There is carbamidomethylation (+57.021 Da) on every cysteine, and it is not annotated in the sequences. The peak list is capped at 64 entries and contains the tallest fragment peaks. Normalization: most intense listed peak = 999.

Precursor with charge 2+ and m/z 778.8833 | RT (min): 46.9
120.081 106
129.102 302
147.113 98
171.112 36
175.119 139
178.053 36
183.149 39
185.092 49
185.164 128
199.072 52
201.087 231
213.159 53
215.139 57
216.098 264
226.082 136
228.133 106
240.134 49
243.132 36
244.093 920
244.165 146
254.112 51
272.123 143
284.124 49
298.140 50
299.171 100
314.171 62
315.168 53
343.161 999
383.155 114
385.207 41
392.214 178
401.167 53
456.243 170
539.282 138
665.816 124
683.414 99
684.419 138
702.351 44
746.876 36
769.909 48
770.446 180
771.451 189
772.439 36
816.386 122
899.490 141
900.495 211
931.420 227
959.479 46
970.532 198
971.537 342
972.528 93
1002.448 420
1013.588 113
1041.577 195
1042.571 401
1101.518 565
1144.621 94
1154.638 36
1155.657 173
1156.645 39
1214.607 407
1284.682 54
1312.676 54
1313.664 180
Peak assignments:
m/z 147.113: y1
m/z 392.214: y4
m/z 539.282: y5
m/z 702.351: y6
m/z 816.386: y7
m/z 931.420: y8
m/z 1002.448: y9
m/z 1101.518: y10
m/z 1214.607: y11
m/z 1313.664: y12
m/z 244.093: b2
m/z 343.161: b3
m/z 456.243: b4
m/z 129.102: y1-H2O
m/z 226.082: b2-H2O
m/z 216.098: a2
m/z 315.168: a3
m/z 171.112: int VA
m/z 185.164: int VI-CO
m/z 213.159: int VI
m/z 120.081: immonium F
Ranking:
- NEVIVADNYFTGSK - 99%
PTMs: none | Molecular formula: C69H105N17O24 | Mass error: +0.1 ppm | Intensity explained: 54% | Backbone bonds with an ion: 10 of 13 | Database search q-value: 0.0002 | Neutral mass: 1555.752 Da | Stretches of unproven order: N1-E2, T11-S13
Probable co-eluting peptide: EAAELAAESPQGILR/2 at m/z 777.91, with y1 175.119, b2 201.087, b3 272.123, b4 401.167, y7 770.446, y8 899.490, y9 970.532

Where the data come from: Proteins were proteolysed with trypsin. Recorded on Q Exactive HF.